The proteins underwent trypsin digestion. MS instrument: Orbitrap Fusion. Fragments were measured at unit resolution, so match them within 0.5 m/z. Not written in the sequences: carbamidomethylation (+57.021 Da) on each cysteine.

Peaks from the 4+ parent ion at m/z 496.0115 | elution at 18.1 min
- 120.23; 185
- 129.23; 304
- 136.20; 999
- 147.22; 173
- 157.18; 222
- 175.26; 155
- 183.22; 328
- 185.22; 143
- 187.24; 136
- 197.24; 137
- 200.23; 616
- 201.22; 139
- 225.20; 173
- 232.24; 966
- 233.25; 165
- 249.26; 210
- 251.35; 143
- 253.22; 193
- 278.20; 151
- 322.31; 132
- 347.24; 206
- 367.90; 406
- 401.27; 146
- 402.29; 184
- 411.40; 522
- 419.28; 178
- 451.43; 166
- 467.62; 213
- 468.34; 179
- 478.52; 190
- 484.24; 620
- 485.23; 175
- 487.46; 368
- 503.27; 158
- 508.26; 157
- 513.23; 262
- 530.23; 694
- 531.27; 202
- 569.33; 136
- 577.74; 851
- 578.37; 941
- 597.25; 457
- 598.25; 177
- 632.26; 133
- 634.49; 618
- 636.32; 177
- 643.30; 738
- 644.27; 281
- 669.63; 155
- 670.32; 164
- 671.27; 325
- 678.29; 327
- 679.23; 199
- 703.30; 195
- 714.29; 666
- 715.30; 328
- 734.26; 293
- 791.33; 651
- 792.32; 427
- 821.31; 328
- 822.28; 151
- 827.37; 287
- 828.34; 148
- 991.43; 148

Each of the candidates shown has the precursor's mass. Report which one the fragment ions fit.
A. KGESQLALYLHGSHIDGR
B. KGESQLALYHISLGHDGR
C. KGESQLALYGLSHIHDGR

C, that is, KGESQLALYGLSHIHDGR. Matched b and y ions by option: 18 for A, 15 for B and 22 for C.

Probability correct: 0.99
Peak assignments: 136.20 Y immonium; 232.24 y2; 577.74 y10(2+); 643.30 b6; 530.23 b5; 714.29 b7; 484.24 y4; 634.49 y11(2+); 411.40 y7(2+); 597.25 y5; 715.30 b7 isotope; 821.31 y7; 734.26 y6; 827.37 b8; 644.27 b6 isotope; 347.24 y3; 531.27 b5 isotope; 598.25 y5 isotope; 485.23 y4 isotope; 670.32 y12(2+); 822.28 y7 isotope; 991.43 y9; 828.34 b8 isotope; 322.31 b6(2+)